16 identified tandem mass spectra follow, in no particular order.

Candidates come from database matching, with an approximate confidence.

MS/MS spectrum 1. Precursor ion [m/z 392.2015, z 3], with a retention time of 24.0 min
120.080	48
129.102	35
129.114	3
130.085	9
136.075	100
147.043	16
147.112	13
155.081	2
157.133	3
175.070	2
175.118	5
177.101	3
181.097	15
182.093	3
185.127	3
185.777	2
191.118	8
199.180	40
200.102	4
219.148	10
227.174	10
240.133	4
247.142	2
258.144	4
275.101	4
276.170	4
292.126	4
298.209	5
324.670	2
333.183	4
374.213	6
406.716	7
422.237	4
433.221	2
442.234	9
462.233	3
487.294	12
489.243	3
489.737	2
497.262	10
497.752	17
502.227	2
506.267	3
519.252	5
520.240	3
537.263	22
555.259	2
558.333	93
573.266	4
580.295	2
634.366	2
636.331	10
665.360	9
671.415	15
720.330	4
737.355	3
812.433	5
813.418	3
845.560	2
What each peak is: 147.112 [y1 +K], 422.237 [y3 +FQ], 537.263 [y4 +D], 665.360 [y5 +K], 333.183 [y5^2], 812.433 [y6 +F], 406.716 [y6^2], 442.234 [y7^2 +A], 506.267 [y8^2 +Q], 292.126 [b2 +YQ], 129.102 [y1-18], 130.085 [y1-17], 258.144 [y2-17], 519.252 [y4-18], 520.240 [y4-17], 324.670 [y5-17^2], 497.262 [y8-18^2], 497.752 [y8-17^2], 275.101 [b2-17], 200.102 [int. QA], 276.170 [int. FK], 462.233 [int. AFKD], 120.080 [imm F], 136.075 [imm Y]
Matches:
1. YQAFKDFQK, probability 99%
Calculated mass: 1173.5819 Da; Error: +0.7 ppm

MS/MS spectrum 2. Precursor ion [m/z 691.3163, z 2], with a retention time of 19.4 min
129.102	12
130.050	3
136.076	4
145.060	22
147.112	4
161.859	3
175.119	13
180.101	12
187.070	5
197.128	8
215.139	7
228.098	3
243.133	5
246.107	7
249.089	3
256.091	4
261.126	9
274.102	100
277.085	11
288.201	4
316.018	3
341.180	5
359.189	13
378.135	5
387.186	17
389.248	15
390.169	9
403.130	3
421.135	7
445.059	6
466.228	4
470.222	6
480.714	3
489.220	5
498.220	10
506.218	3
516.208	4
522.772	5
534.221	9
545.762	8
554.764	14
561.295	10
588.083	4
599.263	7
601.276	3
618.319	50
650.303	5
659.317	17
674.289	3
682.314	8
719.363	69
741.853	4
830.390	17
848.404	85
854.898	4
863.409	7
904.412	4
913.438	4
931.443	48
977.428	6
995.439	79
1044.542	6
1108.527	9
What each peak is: 175.119 [y1 +R], 288.201 [y2 +L], 389.248 [y3 +T], 561.295 [y5 +GD], 618.319 [y6 +G], 719.363 [y7 +T], 848.404 [y8 +E], 995.439 [y9 +M[Oxidation]], 498.220 [y9^2], 1108.527 [y10 +I], 554.764 [y10^2], 145.060 [b2 +SG], 274.102 [b3 +E], 387.186 [b4 +I], 534.221 [b5 +M[Oxidation]], 830.390 [y8-18], 931.443 [y9-64], 977.428 [y9-18], 466.228 [y9-64^2], 489.220 [y9-18^2], 545.762 [y10-18^2], 256.091 [b3-18], 470.222 [b5-64], 516.208 [b5-18], 599.263 [b6-64], 246.107 [a3], 359.189 [a4], 659.317 [precursor-64^2], 682.314 [precursor-18^2], 187.070 [int. GE], 197.128 [int. TL-18], 215.139 [int. TL], 243.133 [int. EI], 249.089 [int. M[Oxidation]E-28], 261.126 [int. IM[Oxidation]], 277.085 [int. M[Oxidation]E], 390.169 [int. EIM[Oxidation]]
Matches:
1. SGEIM[Oxidation]ETGGDTLR, probability 99%
Calculated mass: 1380.6191 Da; Error: -0.8 ppm

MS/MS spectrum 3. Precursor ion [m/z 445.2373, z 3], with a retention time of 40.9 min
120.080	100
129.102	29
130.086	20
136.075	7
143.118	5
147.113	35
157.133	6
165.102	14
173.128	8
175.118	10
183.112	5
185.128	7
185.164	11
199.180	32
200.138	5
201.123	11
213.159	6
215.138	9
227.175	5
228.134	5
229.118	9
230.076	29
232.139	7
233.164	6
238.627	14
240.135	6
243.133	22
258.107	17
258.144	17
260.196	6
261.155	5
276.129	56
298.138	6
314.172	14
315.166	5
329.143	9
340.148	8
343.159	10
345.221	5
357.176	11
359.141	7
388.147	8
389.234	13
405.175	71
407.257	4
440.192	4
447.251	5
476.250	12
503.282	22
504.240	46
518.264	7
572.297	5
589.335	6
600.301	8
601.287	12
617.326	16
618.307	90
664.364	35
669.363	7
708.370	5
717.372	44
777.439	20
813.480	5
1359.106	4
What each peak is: 147.113 [y1 +K], 389.234 [y3 +LE], 503.282 [y4 +N], 618.307 [y5 +D], 717.372 [y6 +V], 276.129 [b2 +FQ], 405.175 [b3 +E], 504.240 [b4 +V], 617.326 [b5 +L], 129.102 [y1-18], 130.086 [y1-17], 258.144 [y2-18], 601.287 [y5-17], 388.147 [b3-17], 600.301 [b5-17], 476.250 [a4], 589.335 [a5], 185.164 [int. VL-28], 200.138 [int. NL-28], 201.123 [int. EV-28], 213.159 [int. VL], 215.138 [int. LE-28], 228.134 [int. NL], 229.118 [int. EV], 230.076 [int. DN], 243.133 [int. LE], 258.107 [int. QE], 329.143 [int. VDN], 343.159 [int. DNL], 357.176 [int. QEV], 120.080 [imm F]
Matches:
1. FQEVLVDNLEK, probability 99%
Calculated mass: 1332.6925 Da; Error: -1.8 ppm

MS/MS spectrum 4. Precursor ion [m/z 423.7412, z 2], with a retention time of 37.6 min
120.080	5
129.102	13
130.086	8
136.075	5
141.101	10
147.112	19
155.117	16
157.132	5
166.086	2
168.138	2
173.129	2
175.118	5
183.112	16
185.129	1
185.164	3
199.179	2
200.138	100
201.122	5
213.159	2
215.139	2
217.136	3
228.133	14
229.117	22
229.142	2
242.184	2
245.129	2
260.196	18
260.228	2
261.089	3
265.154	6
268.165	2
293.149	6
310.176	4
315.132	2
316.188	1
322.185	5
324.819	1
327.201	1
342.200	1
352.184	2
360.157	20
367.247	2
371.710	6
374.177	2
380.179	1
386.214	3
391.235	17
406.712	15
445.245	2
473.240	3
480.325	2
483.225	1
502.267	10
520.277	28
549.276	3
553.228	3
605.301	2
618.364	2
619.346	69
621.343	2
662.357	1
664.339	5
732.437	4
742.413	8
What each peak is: 147.112 [y1 +K], 260.196 [y2 +L], 391.235 [y3 +M], 520.277 [y4 +E], 619.346 [y5 +V], 310.176 [y5^2], 228.133 [b2 +NI], 327.201 [b3 +V], 129.102 [y1-18], 130.086 [y1-17], 242.184 [y2-18], 502.267 [y4-18], 200.138 [a2], 185.164 [int. IV-28], 201.122 [int. VE-28], 213.159 [int. IV], 217.136 [int. ML-28], 229.117 [int. VE], 245.129 [int. ML], 261.089 [int. EM], 342.200 [int. IVE], 360.157 [int. VEM], 473.240 [int. IVEM]
Matches:
1. NIVEMLK, probability 99%
Calculated mass: 845.4681 Da; Error: -0.3 ppm

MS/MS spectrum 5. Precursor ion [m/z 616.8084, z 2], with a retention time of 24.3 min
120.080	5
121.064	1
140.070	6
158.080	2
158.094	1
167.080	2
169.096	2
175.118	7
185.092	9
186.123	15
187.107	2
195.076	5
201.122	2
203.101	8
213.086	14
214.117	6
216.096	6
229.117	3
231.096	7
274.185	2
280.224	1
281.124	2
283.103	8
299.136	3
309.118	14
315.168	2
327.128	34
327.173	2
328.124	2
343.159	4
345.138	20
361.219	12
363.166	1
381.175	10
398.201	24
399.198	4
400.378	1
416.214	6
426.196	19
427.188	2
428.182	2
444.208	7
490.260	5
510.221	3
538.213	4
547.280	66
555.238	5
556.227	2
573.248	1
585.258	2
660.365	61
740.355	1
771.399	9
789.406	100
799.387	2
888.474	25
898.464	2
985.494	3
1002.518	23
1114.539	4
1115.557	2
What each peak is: 175.118 [y1 +R], 274.185 [y2 +V], 361.219 [y3 +S], 490.260 [y4 +E], 547.280 [y5 +G], 660.365 [y6 +I], 789.406 [y7 +E], 888.474 [y8 +V], 1002.518 [y9 +N], 231.096 [b2 +ET], 345.138 [b3 +N], 444.208 [b4 +V], 573.248 [b5 +E], 158.094 [y1-17], 771.399 [y7-18], 985.494 [y9-17], 213.086 [b2-18], 327.128 [b3-18], 426.196 [b4-18], 555.238 [b5-18], 556.227 [b5-17], 203.101 [a2], 416.214 [a4], 169.096 [int. SV-18], 186.123 [int. NV-28], 187.107 [int. SV], 201.122 [int. VE-28], 214.117 [int. NV], 216.096 [int. TN], 229.117 [int. VE], 343.159 [int. NVE]
Matches:
1. ETNVEIGESVR, probability 99%
Calculated mass: 1231.6044 Da; Error: -1.8 ppm

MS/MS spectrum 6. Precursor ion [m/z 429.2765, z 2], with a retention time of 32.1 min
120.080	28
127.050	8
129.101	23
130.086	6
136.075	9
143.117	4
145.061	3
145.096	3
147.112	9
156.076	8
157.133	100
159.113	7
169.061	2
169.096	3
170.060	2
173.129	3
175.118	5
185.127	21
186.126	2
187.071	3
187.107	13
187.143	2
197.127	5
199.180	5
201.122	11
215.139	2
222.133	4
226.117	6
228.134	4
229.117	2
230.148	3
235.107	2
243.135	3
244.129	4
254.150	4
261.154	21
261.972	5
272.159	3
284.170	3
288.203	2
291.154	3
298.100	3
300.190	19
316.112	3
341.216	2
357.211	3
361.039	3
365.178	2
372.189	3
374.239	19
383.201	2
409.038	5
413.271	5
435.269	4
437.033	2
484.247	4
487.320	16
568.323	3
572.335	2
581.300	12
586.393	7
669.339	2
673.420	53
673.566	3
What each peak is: 147.112 [y1 +K], 261.154 [y2 +N], 374.239 [y3 +L], 487.320 [y4 +I], 586.393 [y5 +V], 673.420 [y6 +S], 185.127 [b2 +AI], 272.159 [b3 +S], 129.101 [y1-18], 130.086 [y1-17], 244.129 [y2-17], 357.211 [y3-17], 254.150 [b3-18], 157.133 [a2], 159.113 [int. SV-28], 169.096 [int. SV-18], 173.129 [int. IS-28], 187.107 [int. SV], 201.122 [int. IS], 228.134 [int. LN], 300.190 [int. ISV], 341.216 [int. ILN], 413.271 [int. ISVI]
Matches:
1. AISVILNK, probability 99%
Calculated mass: 856.5382 Da; Error: +0.3 ppm

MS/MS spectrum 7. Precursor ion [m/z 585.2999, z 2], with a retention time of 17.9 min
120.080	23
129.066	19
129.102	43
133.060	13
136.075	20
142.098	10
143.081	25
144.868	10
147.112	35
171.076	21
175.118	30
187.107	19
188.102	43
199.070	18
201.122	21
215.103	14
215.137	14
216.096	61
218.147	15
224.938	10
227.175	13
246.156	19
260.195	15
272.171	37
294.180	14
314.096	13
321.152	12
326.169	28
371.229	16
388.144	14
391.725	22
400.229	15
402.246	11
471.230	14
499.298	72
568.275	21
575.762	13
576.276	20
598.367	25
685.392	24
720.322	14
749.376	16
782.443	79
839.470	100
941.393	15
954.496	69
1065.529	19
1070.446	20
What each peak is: 175.118 [y1 +R], 272.171 [y2 +P], 400.229 [y3 +Q], 499.298 [y4 +V], 598.367 [y5 +V], 685.392 [y6 +S], 782.443 [y7 +P], 391.725 [y7^2], 839.470 [y8 +G], 954.496 [y9 +D], 216.096 [b2 +NT], 388.144 [b4 +DG], 199.070 [b2-17], 314.096 [b3-17], 188.102 [a2], 187.107 [int. SV]
Matches:
1. NTDGPSVVQPR, probability 99%
Calculated mass: 1168.5836 Da; Error: +1.4 ppm

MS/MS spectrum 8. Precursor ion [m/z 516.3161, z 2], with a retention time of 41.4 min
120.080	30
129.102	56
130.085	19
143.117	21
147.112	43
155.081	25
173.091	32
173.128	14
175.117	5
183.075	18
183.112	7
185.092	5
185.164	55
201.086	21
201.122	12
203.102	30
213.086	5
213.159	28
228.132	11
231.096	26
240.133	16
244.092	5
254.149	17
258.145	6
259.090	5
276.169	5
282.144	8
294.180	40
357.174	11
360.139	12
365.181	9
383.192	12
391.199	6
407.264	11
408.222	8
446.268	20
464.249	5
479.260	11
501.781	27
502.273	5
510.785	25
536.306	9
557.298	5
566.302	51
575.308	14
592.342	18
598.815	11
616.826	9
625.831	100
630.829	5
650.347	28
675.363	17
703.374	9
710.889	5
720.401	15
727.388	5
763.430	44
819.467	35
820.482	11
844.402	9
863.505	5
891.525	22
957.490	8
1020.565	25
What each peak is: 147.112 [y1 +K], 294.180 [y2 +F], 408.222 [y3 +N], 479.260 [y4 +A], 240.133 [y4^2], 592.342 [y5 +I], 720.401 [y6 +Q], 819.467 [y7 +V], 213.159 [b2 +VI], 129.102 [y1-18], 130.085 [y1-17], 276.169 [y2-18], 391.199 [y3-17], 703.374 [y6-17], 185.164 [a2], 120.080 [imm F]
Matches:
1. VIVQIANFK, probability 99%
Calculated mass: 1030.6175 Da; Error: +0.1 ppm

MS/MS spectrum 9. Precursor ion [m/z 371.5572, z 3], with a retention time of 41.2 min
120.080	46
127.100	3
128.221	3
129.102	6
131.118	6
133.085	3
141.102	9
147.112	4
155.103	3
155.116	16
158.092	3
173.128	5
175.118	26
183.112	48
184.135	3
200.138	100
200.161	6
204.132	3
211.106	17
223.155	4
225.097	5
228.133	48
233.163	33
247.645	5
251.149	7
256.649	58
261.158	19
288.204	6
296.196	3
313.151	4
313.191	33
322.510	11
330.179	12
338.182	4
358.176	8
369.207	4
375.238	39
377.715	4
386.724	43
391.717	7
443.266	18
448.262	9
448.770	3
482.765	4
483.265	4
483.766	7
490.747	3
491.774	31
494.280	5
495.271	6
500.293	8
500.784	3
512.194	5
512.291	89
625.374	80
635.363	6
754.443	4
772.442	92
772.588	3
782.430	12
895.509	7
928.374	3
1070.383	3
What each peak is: 175.118 [y1 +R], 288.204 [y2 +I], 512.291 [y4 +HS], 256.649 [y4^2], 625.374 [y5 +L], 313.191 [y5^2], 772.442 [y6 +F], 386.724 [y6^2], 443.266 [y7^2 +I], 500.293 [y8^2 +N], 228.133 [b2 +LN], 158.092 [y1-17], 494.280 [y4-18], 247.645 [y4-18^2], 491.774 [y8-17^2], 211.106 [b2-17], 200.138 [a2], 223.155 [int. LH-28], 225.097 [int. HS], 233.163 [int. IF-28], 251.149 [int. LH], 261.158 [int. IF], 338.182 [int. LHS], 120.080 [imm F]
Matches:
1. LNIFLHSIR, probability 99%
Calculated mass: 1111.6502 Da; Error: -0.4 ppm

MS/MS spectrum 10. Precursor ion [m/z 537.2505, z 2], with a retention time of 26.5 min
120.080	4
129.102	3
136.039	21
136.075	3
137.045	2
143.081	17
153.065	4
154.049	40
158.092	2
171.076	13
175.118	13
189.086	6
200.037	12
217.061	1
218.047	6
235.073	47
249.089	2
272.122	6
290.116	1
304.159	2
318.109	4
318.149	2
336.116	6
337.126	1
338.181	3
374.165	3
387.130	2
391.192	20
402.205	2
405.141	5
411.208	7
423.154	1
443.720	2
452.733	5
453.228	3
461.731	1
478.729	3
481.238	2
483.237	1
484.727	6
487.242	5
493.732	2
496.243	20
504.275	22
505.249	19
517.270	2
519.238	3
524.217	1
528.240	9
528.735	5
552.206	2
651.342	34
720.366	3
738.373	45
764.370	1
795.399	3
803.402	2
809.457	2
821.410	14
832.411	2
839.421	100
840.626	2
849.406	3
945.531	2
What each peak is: 175.118 [y1 +R], 304.159 [y2 +E], 391.192 [y3 +S], 504.275 [y4 +L], 651.342 [y5 +F], 738.373 [y6 +S], 839.421 [y7 +T], 493.732 [y8^2 +M[Oxidation]], 235.073 [b2 +SM[Oxidation]], 336.116 [b3 +T], 423.154 [b4 +S], 158.092 [y1-17], 374.165 [y3-17], 720.366 [y6-18], 821.410 [y7-18], 411.208 [y7-18^2], 461.731 [y8-64^2], 484.727 [y8-18^2], 171.076 [b2-64], 217.061 [b2-18], 272.122 [b3-64], 318.109 [b3-18], 405.141 [b4-18], 552.206 [b5-18], 505.249 [precursor-64^2], 528.240 [precursor-18^2], 528.735 [precursor-17^2], 189.086 [int. TS], 249.089 [int. M[Oxidation]T], 120.080 [imm F]
Matches:
1. SM[Oxidation]TSFLSER, probability 99%
Calculated mass: 1072.4859 Da; Error: +0.5 ppm

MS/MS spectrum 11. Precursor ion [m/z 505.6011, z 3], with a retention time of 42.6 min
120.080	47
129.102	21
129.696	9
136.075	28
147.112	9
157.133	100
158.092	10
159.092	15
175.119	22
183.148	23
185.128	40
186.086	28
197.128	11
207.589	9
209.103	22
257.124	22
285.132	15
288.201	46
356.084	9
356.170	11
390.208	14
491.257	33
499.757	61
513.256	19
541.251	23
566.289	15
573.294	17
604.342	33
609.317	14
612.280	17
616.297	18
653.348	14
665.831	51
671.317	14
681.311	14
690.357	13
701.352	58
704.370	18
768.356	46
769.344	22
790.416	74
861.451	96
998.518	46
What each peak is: 175.119 [y1 +R], 390.208 [y3 +NT], 491.257 [y4 +T], 604.342 [y5 +L], 790.416 [y6 +W], 861.451 [y7 +A], 998.518 [y8 +H], 499.757 [y8^2], 573.294 [y9^2 +F], 665.831 [y11^2 +NA], 701.352 [y12^2 +A], 185.128 [b2 +LA], 158.092 [y1-17], 157.133 [a2], 186.086 [int. AN], 209.103 [int. HA], 257.124 [int. ANA], 285.132 [int. FH], 356.170 [int. AFH], 120.080 [imm F], 159.092 [imm W]
Matches:
1. LANAFHAWLTNTR, probability 99%
Calculated mass: 1513.7790 Da; Error: +1.6 ppm

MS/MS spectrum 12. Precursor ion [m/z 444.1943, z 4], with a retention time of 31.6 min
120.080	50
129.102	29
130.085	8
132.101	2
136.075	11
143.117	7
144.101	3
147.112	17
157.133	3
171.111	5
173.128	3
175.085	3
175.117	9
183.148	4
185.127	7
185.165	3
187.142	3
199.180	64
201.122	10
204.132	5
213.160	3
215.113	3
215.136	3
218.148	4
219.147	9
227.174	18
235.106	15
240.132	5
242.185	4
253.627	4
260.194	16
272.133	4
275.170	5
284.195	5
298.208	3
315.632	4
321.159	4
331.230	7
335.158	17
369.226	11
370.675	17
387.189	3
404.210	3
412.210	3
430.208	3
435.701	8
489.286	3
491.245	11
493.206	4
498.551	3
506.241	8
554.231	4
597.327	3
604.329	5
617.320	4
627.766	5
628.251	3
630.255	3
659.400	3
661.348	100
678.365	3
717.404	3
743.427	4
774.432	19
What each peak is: 147.112 [y1 +K], 493.206 [y4 +DAC[Carbamidomethyl]], 630.255 [y5 +H], 315.632 [y5^2], 554.231 [y9^2], 627.766 [y10^2 +F], 129.102 [y1-18], 130.085 [y1-17], 235.106 [a2], 120.080 [imm F]
Matches:
1. DFEKFENFSHDAC[Carbamidomethyl]K, probability 90%
Calculated mass: 1772.7464 Da; Error: +0.9 ppm

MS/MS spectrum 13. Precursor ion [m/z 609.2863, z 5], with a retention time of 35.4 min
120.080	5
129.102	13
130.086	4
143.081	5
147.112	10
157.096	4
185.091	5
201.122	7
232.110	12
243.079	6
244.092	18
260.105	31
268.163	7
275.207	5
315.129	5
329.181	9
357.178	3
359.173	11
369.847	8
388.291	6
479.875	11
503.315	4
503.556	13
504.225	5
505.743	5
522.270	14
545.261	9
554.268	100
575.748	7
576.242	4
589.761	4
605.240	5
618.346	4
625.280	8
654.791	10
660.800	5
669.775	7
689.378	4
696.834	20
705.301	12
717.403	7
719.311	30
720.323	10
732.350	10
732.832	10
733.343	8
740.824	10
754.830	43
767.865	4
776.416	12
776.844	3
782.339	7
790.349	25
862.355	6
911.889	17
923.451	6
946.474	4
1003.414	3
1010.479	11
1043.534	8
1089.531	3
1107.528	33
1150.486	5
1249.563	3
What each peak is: 147.112 [y1 +K], 275.207 [y2 +K], 388.291 [y3 +L], 503.315 [y4 +D], 618.346 [y5 +D], 689.378 [y6 +A], 776.416 [y7 +S], 923.451 [y8 +M[Oxidation]], 1010.479 [y9 +S], 505.743 [y9^2], 1107.528 [y10 +P], 554.268 [y10^2], 369.847 [y10^3], 696.834 [y13^2 +GDI], 732.350 [y14^2 +A], 767.865 [y15^2 +A], 260.105 [b2 +VC[Carbamidomethyl]], 359.173 [b3 +V], 654.791 [b11^2], 719.311 [b12^2 +E], 479.875 [b12^3], 754.830 [b13^2 +A], 503.556 [b13^3], 790.349 [b14^2 +A], 911.889 [b17^2 +AGD], 129.102 [y1-18], 130.086 [y1-17], 946.474 [y9-64], 1043.534 [y10-64], 522.270 [y10-64^2], 232.110 [a2], 143.081 [int. AA], 157.096 [int. PS-28], 185.091 [int. PS], 244.092 [int. DQ], 315.129 [int. AAGD], 357.178 [int. AGDI], 120.080 [imm F]
Matches:
1. VC[Carbamidomethyl]VFGDQHHLDEAAAGDIPSM[Oxidation]SADDLKK, probability 99%
Calculated mass: 3041.3859 Da; Error: +3.0 ppm

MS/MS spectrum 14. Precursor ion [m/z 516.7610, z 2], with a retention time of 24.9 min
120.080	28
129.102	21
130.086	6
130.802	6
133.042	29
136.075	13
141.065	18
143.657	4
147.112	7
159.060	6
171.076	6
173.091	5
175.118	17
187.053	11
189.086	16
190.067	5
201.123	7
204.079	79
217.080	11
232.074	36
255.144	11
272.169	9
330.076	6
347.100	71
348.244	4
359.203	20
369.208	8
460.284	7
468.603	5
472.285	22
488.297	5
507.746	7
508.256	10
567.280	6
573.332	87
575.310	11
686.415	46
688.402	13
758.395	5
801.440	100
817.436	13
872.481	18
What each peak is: 175.118 [y1 +R], 272.169 [y2 +P], 359.203 [y3 +S], 472.285 [y4 +I], 573.332 [y5 +T], 686.415 [y6 +I], 801.440 [y7 +D], 872.481 [y8 +A], 232.074 [b2 +C[Carbamidomethyl]A], 347.100 [b3 +D], 255.144 [y2-17], 133.042 [a1], 204.079 [a2], 507.746 [precursor-18^2], 201.123 [int. IS]
Matches:
1. C[Carbamidomethyl]ADITISPR, probability 99%
Calculated mass: 1031.5070 Da; Error: +0.5 ppm

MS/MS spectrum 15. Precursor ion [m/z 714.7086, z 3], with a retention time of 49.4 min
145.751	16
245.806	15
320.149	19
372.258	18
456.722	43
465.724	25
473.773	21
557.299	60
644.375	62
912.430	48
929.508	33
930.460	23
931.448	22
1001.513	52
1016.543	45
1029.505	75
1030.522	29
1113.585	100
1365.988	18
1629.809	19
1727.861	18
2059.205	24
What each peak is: 644.375 [y6], 929.508 [y9 +GID], 1016.543 [y10 +S], 1113.585 [y11 +P], 557.299 [y11^2], 465.724 [b8^2], 1029.505 [b9 +V], 912.430 [b8-18], 456.722 [b8-18^2], 1001.513 [a9]
Matches:
1. C[Carbamidomethyl]NRPTTISVPSGIDPVGMLK, probability 90%
Calculated mass: 2141.0973 Da; Error: +3.1 ppm

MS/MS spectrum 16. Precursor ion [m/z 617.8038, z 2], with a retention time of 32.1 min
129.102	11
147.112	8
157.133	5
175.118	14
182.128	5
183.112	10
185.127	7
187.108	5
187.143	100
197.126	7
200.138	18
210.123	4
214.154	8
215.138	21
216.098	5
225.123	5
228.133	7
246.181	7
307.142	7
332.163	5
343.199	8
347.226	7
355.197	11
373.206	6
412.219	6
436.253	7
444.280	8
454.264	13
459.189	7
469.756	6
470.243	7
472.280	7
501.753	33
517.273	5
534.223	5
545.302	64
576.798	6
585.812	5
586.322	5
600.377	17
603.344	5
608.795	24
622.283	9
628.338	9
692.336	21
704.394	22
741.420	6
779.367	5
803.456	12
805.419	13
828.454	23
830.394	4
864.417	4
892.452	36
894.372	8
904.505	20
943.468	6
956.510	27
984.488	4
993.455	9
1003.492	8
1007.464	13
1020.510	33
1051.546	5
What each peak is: 147.112 [y1 +K], 307.142 [y2 +C[Carbamidomethyl]], 622.283 [y5 +SDI], 864.417 [y7 +EL], 993.455 [y8 +E], 129.102 [y1-18], 225.123 [b2-17], 214.154 [a2], 343.199 [a3], 608.795 [precursor-18^2]
Matches:
1. QIEELSDIC[Carbamidomethyl]K, probability 90%
Calculated mass: 1233.5911 Da; Error: +1.6 ppm

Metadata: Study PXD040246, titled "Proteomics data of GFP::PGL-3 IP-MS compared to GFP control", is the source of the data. The sample was taken from Caenorhabditis elegans. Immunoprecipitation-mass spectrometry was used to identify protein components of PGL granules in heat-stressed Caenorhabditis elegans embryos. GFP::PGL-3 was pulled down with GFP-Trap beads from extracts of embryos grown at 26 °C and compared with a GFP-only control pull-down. Conditions of this sample: material: embryos; treatment: heat stress (26 °C); extract: GFP-Trap immunoprecipitation. Protein digestion was performed with trypsin. Mass spectrometer Orbitrap Exploris 480, fragmentation HCD.